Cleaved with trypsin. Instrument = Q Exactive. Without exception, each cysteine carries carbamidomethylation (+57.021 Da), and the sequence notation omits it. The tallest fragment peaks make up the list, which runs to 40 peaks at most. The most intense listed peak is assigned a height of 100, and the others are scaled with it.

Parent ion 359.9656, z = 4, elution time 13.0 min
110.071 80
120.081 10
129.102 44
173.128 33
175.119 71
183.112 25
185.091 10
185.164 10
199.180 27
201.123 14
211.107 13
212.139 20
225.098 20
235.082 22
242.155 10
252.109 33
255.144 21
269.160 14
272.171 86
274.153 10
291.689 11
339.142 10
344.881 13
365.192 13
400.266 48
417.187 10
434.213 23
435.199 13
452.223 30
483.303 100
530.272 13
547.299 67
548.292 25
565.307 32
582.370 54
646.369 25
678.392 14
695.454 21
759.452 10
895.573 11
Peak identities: 110.071: Imm-H, 173.128: int(SI-CO), 175.119: y1, 183.112: int(SI-H2O), 199.180: a2, 201.123: int(SI), 225.098: int(HS), 242.155: y4-CH4SO 2+, 252.109: int(NH), 255.144: y2-NH3, 272.171: y2, 274.153: y4 2+, 339.142: int(NHS), 365.192: int(LNH), 400.266: y3, 452.223: int(LNHS), 483.303: y4-CH4SO, 530.272: y4-NH3, 547.299: y4, 565.307: b5, 582.370: y5-CH4SO, 646.369: y5, 678.392: b6, 695.454: y6-CH4SO, 759.452: y6, 895.573: y8-CH4SO
Peptide: ILNHSIIVM[Oxidation]KPR - secure, 99%
Mods: oxidation on M9 | Chemical formula: C64H113N19O16S | Explained intensity: 79% | Precursor neutral mass: 1435.833 Da | Peptide ends: one end was not made by the enzyme